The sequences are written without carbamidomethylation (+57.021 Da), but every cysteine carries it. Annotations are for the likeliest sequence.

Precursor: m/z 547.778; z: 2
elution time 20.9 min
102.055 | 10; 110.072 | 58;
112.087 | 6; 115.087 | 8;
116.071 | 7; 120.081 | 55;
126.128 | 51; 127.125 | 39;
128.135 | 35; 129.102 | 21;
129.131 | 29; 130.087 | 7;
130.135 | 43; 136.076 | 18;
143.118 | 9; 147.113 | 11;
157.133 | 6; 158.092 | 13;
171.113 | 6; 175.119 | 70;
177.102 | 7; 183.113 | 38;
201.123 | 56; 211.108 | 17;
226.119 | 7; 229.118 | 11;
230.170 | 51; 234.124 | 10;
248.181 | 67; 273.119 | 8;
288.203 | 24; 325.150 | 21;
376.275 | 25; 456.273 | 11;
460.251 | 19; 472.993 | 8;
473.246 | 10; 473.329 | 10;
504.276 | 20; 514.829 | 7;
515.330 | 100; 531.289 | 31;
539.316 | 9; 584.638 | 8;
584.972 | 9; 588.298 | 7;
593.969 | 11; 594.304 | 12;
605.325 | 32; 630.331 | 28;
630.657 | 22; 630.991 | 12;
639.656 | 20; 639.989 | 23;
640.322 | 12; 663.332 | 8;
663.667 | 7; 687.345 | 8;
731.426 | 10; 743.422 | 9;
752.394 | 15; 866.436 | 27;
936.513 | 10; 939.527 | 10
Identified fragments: 102.055 a1, 112.087 imm. R-NH3, 120.081 imm. F, 158.092 y1-NH3, 175.119 y1, 201.123 a2, 211.108 b2-H2O, 229.118 b2, 288.203 y2, 325.150 b3-H2O, 504.276 y4, 588.298 y5-NH3, 605.325 y5, 752.394 y6, 866.436 y7
Matches:
1. EVNFTSELR (0.99)
Molecular formula: C47H75N13O17 | Matched intensity: 28% | Bond coverage: 6 of 8 | From protein: Targeting protein for Xklp2 (TPX2, Q9ULW0) | Protein positions: 280-288 | Organism: Homo sapiens | Neutral mass: 1093.541 Da | Stretches of unproven order: E1-V2, S6-E7

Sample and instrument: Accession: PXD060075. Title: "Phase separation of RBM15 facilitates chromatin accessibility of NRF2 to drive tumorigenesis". Material from Homo sapiens was analysed. Proteins were subjected to digestion with trypsin. The instrument was Q Exactive, and the fragmentation method was HCD.